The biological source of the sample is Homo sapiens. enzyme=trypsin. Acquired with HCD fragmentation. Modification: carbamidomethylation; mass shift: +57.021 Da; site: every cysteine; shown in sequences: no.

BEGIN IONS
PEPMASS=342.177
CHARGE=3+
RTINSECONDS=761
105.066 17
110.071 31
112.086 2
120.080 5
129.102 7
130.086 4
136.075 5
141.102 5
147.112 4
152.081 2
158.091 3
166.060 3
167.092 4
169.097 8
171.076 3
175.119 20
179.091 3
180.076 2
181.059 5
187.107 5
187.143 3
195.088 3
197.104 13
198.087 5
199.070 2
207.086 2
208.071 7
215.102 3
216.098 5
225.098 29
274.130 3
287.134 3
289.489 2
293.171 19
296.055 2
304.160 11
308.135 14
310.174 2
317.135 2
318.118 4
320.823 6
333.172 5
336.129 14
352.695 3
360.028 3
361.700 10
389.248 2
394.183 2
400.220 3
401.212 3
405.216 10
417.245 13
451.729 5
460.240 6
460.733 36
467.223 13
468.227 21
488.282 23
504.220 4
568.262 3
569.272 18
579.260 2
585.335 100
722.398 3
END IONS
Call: SQSHPALER
ID confidence: high
Elemental formula: C42H69N15O15
Explained intensity: 63%
Protein: Cullin-7 (CUL7, Q14999)
Residues: 1432-1440
Measured neutral mass: 1023.509 Da
What each peak is: 110.071 Imm-H, 112.086 Imm-R-NH3, 141.102 int PA-CO, 158.091 y1-NH3, 169.097 int PA, 175.119 y1, 197.104 int SH-CO, 198.087 b2-H2O, 199.070 b2-NH3, 207.086 int SH-H2O, 216.098 b2, 225.098 int SH, 287.134 y2-NH3, 293.171 y5++, 304.160 y2, 352.695 y6-H2O++, 361.700 y6++, 400.220 y3-NH3, 405.216 y7++, 417.245 y3, 460.240 y8-H2O++, 460.733 y8-NH3++, 488.282 y4, 585.335 y5, 722.398 y6